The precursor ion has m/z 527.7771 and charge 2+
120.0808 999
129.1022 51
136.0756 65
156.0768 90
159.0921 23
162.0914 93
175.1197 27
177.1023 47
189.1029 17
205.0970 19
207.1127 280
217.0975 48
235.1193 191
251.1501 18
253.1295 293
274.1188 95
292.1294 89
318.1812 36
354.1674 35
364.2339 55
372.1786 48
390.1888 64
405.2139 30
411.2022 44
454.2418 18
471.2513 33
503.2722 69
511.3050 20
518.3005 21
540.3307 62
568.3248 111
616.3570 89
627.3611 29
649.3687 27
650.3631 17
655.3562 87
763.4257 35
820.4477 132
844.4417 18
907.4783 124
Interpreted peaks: 156.0768 = y1 +H | 253.1295 = y2 +P | 390.1888 = y3 +H | 503.2722 = y4 +L | 616.3570 = y5 +L | 763.4257 = y6 +F | 820.4477 = y7 +G | 907.4783 = y8 +S | 454.2418 = y8^2 | 292.1294 = b3 +FSG | 235.1193 = y2-H2O | 372.1786 = y3-H2O | 217.0975 = b2-H2O | 274.1188 = b3-H2O | 207.1127 = a2 | 177.1023 = int. GF-CO | 205.0970 = int. GF | 251.1501 = int. LH | 318.1812 = int. GFL | 364.2339 = int. LLH | 405.2139 = int. SGFL | 511.3050 = int. FLLH | 120.0808 = imm. F
Putative peptide: FSGFLLHPH
Confidence in the match: very high, 99%
Modified residues: none
Elemental formula: C52H71N13O11
Calculated mass: 1053.5396 Da
Share of listed intensity explained: 79%
Bonds covered: 8 of 8
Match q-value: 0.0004

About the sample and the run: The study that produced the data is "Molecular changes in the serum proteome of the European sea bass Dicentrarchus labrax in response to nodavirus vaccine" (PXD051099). This sample is of Dicentrarchus labrax origin. The study characterises the serum proteome of European sea bass by shotgun proteomics and compares serum from fish vaccinated against red-spotted grouper nervous necrosis nodavirus (RGNNV) with serum from unvaccinated fish. The proteins were cleaved with trypsin. Tandem mass spectra were obtained on Orbitrap Exploris 480.